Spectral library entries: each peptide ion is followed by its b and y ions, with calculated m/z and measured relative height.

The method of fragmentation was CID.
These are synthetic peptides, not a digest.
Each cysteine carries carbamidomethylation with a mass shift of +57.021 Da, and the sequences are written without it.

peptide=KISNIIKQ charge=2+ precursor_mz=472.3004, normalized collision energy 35
BEGIN PEAKS
797.52 | 100 <b(7)>
669.43 | 59 <b(6)>
702.41 | 55 <y(6)>
815.50 | 39 <y(7)>
275.17 | 33 <y(2)>
147.08 | 31 <y(1)>
556.35 | 22 <b(5)>
388.26 | 18 <y(3)>
242.19 | 12 <b(2)>
408.25 | 8 <y(7)^2>
615.38 | 6 <y(5)>
399.27 | 5 <b(7)^2>
501.34 | 5 <y(4)>
329.22 | 3 <b(3)>
443.26 | 3 <b(4)>
END PEAKS

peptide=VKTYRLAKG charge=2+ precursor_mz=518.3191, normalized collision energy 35
BEGIN PEAKS
808.47 | 100 <y(7)>
480.80 | 51 <b(8)^2>
468.78 | 35 <y(8)^2>
832.50 | 22 <b(7)>
707.42 | 20 <y(6)>
228.17 | 17 <b(2)>
492.28 | 9 <b(4)>
648.38 | 5 <b(5)>
761.47 | 5 <b(6)>
204.13 | 4 <y(2)>
404.74 | 4 <y(7)^2>
329.22 | 3 <b(3)>
388.26 | 3 <y(4)>
416.76 | 3 <b(7)^2>
544.36 | 3 <y(5)>
275.17 | 2 <y(3)>
354.21 | 2 <y(6)^2>
381.24 | 1 <b(6)^2>
END PEAKS

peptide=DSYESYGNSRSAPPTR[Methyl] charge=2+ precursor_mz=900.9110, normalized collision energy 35
BEGIN PEAKS
843.40 | 100 <y(15)^2>
653.83 | 17 <y(12)^2>
484.29 | 10 <y(4)>
1317.53 | 10 <b(12)>
555.32 | 4 <y(5)>
642.36 | 4 <y(6)>
1612.69 | 4 <b(15)>
1159.47 | 3 <b(10)>
799.88 | 2 <y(14)^2>
885.49 | 2 <y(8)>
1246.50 | 2 <b(11)>
366.13 | 1 <b(3)>
443.25 | 1 <y(8)^2>
500.27 | 1 <y(9)^2>
528.78 | 1 <y(10)^2>
806.85 | 1 <b(15)^2>
END PEAKS

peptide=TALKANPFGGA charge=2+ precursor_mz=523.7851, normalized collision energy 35
BEGIN PEAKS
599.35 | 100 <b(6)>
448.22 | 92 <y(5)>
479.26 | 73 <b(10)^2>
874.48 | 70 <y(9)>
843.47 | 50 <b(8)>
450.75 | 42 <b(9)^2>
761.39 | 32 <y(8)>
485.31 | 23 <b(5)>
437.74 | 21 <y(9)^2>
900.49 | 21 <b(9)>
562.26 | 18 <y(6)>
633.30 | 17 <y(7)>
348.71 | 14 <b(7)^2>
204.10 | 12 <y(3)>
414.27 | 12 <b(4)>
422.24 | 12 <b(8)^2>
173.09 | 11 <b(2)>
286.18 | 11 <b(3)>
473.26 | 6 <y(10)^2>
696.40 | 6 <b(7)>
351.17 | 5 <y(4)>
END PEAKS

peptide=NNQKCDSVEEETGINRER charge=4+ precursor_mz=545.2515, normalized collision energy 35
BEGIN PEAKS
616.80 | 100 <y(10)^2>
666.33 | 35 <y(11)^2>
487.75 | 23 <y(8)^2>
552.28 | 23 <y(9)^2>
473.71 | 20 <b(8)^2>
460.26 | 18 <y(3)>
423.23 | 17 <y(7)^2>
717.79 | 14 <b(12)^2>
565.25 | 13 <y(14)^3>
709.85 | 13 <y(12)^2>
444.56 | 11 <y(11)^3>
243.13 | 10 <b(4)^2>
607.95 | 10 <y(15)^3>
511.91 | 9 <y(13)^3>
767.36 | 9 <y(13)^2>
424.17 | 8 <b(7)^2>
485.25 | 8 <b(4)>
372.71 | 7 <y(6)^2>
667.27 | 7 <b(11)^2>
687.39 | 6 <y(5)>
688.65 | 6 <y(17)^3>
760.30 | 6 <b(6)>
380.66 | 4 <b(6)^2>
411.53 | 4 <y(10)^3>
847.34 | 4 <b(7)>
538.23 | 3 <b(9)^2>
650.64 | 3 <y(16)^3>
744.41 | 3 <y(6)>
287.66 | 2 <y(4)^2>
323.14 | 2 <b(5)^2>
473.57 | 2 <y(12)^3>
602.75 | 2 <b(10)^2>
625.61 | 2 <b(16)^3>
645.28 | 2 <b(5)>
668.63 | 2 <b(17)^3>
946.40 | 2 <b(8)>
175.12 | 1 <y(1)>
229.09 | 1 <b(2)>
325.51 | 1 <y(8)^3>
344.20 | 1 <y(5)^2>
368.52 | 1 <y(9)^3>
574.31 | 1 <y(4)>
746.30 | 1 <b(13)^2>
845.46 | 1 <y(7)>
END PEAKS

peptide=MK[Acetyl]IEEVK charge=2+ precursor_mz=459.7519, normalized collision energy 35
BEGIN PEAKS
617.35 | 100 <y(5)>
302.15 | 45 <b(2)>
504.27 | 19 <y(4)>
787.46 | 16 <y(6)>
246.18 | 14 <y(2)>
415.24 | 13 <b(3)>
673.32 | 12 <b(5)>
772.39 | 8 <b(6)>
375.22 | 7 <y(3)>
394.23 | 6 <y(6)^2>
147.11 | 5 <y(1)>
544.28 | 5 <b(4)>
386.70 | 2 <b(6)^2>
END PEAKS

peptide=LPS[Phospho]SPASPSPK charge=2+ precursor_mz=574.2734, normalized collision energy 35
BEGIN PEAKS
517.73 | 100 <y(10)^2>
683.37 | 32 <y(7)>
469.20 | 31 <y(9)^2>
904.38 | 31 <b(9)>
562.23 | 24 <b(5)>
428.25 | 18 <y(4)>
770.40 | 17 <y(8)>
515.28 | 14 <y(5)>
211.14 | 13 <b(2)>
244.17 | 11 <y(2)>
342.19 | 11 <y(7)^2>
378.14 | 8 <b(3)>
465.17 | 8 <b(4)>
937.40 | 8 <y(9)>
586.32 | 6 <y(6)>
1001.43 | 6 <b(10)>
720.30 | 5 <b(7)>
633.26 | 4 <b(6)>
331.20 | 3 <y(3)>
1034.46 | 3 <y(10)>
385.71 | 2 <y(8)^2>
817.35 | 2 <b(8)>
END PEAKS

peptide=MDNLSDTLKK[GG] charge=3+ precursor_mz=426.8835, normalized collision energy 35
BEGIN PEAKS
574.30 | 100 <y(9)^2>
389.25 | 65 <y(2)>
516.79 | 23 <y(8)^2>
247.07 | 19 <b(2)>
459.77 | 18 <y(7)^2>
403.22 | 17 <y(6)^2>
805.44 | 15 <y(6)>
502.33 | 12 <y(3)>
302.19 | 11 <y(4)^2>
474.20 | 10 <b(4)>
603.38 | 8 <y(4)>
361.12 | 7 <b(3)>
718.41 | 7 <y(5)>
261.16 | 6 <y(1)>
676.26 | 6 <b(6)>
359.71 | 5 <y(5)^2>
561.23 | 4 <b(5)>
509.75 | 2 <b(9)^2>
777.31 | 2 <b(7)>
918.53 | 1 <y(7)>
END PEAKS

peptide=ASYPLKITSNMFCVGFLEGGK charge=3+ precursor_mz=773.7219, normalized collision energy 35
BEGIN PEAKS
707.37 | 100 <y(7)>
966.47 | 62 <y(9)>
806.44 | 55 <y(8)>
999.51 | 52 <y(18)^2>
1030.01 | 41 <b(18)^2>
757.36 | 32 <b(13)^2>
650.35 | 30 <y(6)>
835.41 | 27 <b(15)^2>
1113.54 | 26 <y(10)>
965.48 | 25 <b(17)^2>
677.35 | 24 <b(12)^2>
557.27 | 21 <y(10)^2>
908.94 | 18 <b(16)^2>
503.28 | 16 <y(5)>
1206.62 | 14 <b(11)>
390.20 | 13 <y(4)>
603.81 | 13 <b(11)^2>
483.74 | 12 <y(9)^2>
1058.52 | 12 <b(19)^2>
660.37 | 10 <b(6)>
1075.58 | 9 <b(10)>
1087.03 | 9 <b(20)^2>
261.16 | 8 <y(3)>
723.33 | 7 <y(13)^2>
538.29 | 6 <b(10)^2>
874.50 | 6 <b(8)>
1353.69 | 6 <b(12)>
622.79 | 5 <y(11)^2>
679.82 | 4 <y(12)^2>
894.44 | 4 <y(16)^2>
532.28 | 3 <b(5)>
830.40 | 3 <y(15)^2>
950.99 | 3 <y(17)^2>
961.54 | 3 <b(9)>
1081.04 | 3 <y(19)^2>
1244.58 | 2 <y(11)>
322.14 | 1 <b(3)>
403.72 | 1 <y(8)^2>
481.27 | 1 <b(9)^2>
END PEAKS